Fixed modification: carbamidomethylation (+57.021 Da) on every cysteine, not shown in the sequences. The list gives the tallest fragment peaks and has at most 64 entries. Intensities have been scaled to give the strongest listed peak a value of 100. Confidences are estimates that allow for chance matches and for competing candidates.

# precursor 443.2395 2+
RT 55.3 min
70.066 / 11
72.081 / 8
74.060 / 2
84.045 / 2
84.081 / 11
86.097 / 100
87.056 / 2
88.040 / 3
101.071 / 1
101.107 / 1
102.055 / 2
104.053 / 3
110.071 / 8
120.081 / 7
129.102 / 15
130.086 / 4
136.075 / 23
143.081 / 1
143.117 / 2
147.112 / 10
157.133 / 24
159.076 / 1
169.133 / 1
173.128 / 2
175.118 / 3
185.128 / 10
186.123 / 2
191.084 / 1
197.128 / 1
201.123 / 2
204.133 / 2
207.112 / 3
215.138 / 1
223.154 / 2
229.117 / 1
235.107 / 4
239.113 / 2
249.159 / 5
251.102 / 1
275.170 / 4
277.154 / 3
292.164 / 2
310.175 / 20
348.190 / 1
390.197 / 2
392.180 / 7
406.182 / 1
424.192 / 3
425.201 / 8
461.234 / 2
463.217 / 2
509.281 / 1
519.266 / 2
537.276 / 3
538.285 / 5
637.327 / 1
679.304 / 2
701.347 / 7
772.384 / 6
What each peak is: {"147.112": "y1 +K", "310.175": "y2 +Y", "425.201": "y3 +D", "538.285": "y4 +I", "701.347": "y5 +Y", "772.384": "y6 +A", "185.128": "b2 +LA", "348.190": "b3 +Y", "129.102": "y1-H2O", "130.086": "y1-NH3", "292.164": "y2-H2O", "157.133": "a2", "201.123": "int. ID-CO", "207.112": "int. AY-CO", "229.117": "int. ID", "235.107": "int. AY", "249.159": "int. YI-CO", "277.154": "int. YI", "392.180": "int. YID", "463.217": "int. AYID", "84.081": "Imm-K-NH3", "86.097": "Imm-L/I", "88.040": "Imm-D", "101.107": "Imm-K", "136.075": "Imm-Y"}
Call: LAYIDYK, high, 99%
PTMs: none; Elemental formula: C43H64N8O12; Calculated mass: 884.4644 Da; Intensity explained: 75%; Cleavages seen: 6 of 6; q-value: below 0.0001; Residues the ladder does not order: none

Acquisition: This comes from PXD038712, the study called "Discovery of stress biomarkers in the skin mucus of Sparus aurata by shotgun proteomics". Derived from Sparus aurata. The sample: material: skin mucus; treatment: hypoxia. Peptides were generated by digestion with trypsin. Measured on Q Exactive.